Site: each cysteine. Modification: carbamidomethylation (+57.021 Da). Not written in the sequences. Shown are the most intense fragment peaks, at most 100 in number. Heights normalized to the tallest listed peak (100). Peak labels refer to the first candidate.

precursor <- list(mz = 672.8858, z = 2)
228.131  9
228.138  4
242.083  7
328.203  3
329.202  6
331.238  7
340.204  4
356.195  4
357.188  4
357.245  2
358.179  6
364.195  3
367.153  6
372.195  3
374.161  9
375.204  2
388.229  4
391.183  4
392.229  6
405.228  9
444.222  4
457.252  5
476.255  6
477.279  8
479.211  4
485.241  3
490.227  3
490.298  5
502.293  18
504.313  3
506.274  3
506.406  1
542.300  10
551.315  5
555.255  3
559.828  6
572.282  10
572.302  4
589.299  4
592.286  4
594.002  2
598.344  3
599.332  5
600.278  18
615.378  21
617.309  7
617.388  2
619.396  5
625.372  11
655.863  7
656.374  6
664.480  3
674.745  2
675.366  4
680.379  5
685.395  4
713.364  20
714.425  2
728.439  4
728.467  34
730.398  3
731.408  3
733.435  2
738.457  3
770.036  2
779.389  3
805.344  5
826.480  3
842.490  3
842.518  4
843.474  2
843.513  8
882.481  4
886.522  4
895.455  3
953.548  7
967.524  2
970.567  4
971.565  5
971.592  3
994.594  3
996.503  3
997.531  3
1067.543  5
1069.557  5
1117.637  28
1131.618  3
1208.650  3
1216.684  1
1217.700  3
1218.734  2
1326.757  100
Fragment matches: y3 = 331.238 | y5 = 502.293 | y6 = 615.378 | y7 = 728.467 | y8 = 842.518 | y9 = 970.567 | y10 = 1117.637 | y11 = 1216.684 | b2 = 228.138 | b3 = 375.204 | b5 = 617.309 | b6 = 730.398 | b7 = 843.474 | y6-NH3 = 598.344 | y9-NH3 = 953.548 | y9-NH3^2 = 477.279 | b3-H2O = 357.188 | b3-NH3 = 358.179 | b5-NH3 = 600.278 | b6-NH3 = 713.364 | b8-H2O = 882.481 | b10-H2O = 1067.543 | internal-QNL = 356.195 | y9 isotope = 971.565
Match: QVFQNLIGNALK [high, 99%]
Modified residues: none
Explained intensity: 36%
Backbone bonds with an ion: 8 of 11
Observed mass: 1343.757 Da

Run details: Biological source: Flavobacterium johnsoniae. Experimental condition: medium: CYE medium. The proteins underwent trypsin digestion. The peptides were measured on timsTOF Pro.